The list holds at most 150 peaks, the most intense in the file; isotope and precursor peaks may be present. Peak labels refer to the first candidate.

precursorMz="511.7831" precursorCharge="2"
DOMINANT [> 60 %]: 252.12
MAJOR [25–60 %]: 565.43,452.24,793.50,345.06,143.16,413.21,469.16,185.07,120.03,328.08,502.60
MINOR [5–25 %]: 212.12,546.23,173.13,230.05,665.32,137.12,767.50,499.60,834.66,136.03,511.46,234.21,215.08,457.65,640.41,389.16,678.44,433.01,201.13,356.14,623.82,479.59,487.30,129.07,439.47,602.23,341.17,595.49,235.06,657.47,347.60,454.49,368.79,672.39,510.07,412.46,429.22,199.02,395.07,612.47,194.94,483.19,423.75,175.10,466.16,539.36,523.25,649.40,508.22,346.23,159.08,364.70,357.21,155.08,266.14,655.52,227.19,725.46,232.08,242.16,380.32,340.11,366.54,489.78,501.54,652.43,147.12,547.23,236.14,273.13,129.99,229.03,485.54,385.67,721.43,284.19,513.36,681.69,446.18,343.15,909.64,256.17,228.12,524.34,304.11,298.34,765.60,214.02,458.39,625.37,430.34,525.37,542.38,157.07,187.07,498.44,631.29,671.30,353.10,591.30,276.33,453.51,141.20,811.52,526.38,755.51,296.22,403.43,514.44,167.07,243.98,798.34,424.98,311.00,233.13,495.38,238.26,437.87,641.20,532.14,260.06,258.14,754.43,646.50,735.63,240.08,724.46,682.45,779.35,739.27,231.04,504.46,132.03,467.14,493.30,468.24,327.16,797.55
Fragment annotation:
m/z 137.12: y1-H2O
m/z 155.08: y1
m/z 230.05: b2
m/z 252.12: y2
m/z 328.08: b3-NH3
m/z 345.06: b3
m/z 452.24: y4
m/z 565.43: y5
m/z 678.44: y6
m/z 793.50: y7
Match: DNDLISLPK(+8) (confidence 99%)
Calculated monoisotopic mass: 1021.5535 Da
Mass error: -1.8 ppm
Explained intensity: 17%
Protein: Ras suppressor protein 1 (RSU1, Q15404)
Protein positions: 166-174
Protein's organism: Homo sapiens
Order taken from the database: D1-N2, S6-L7

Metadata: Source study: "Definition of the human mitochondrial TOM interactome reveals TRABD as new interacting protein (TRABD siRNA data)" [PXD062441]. Taxonomy: Homo sapiens. Experimental condition: strain: HEK293 Flp-In T-REx; material: whole cell lysate; medium: SILAC DMEM high glucose with 10% dialyzed FBS; time: 72 h after siRNA transfection; silac mix: TRABD siRNA versus non-targeting siRNA. Cleaved with trypsin. The measurements used Orbitrap Ascend as the mass spectrometer and HCD for fragmentation. Fragments were measured at unit resolution, so match them within 0.5 m/z.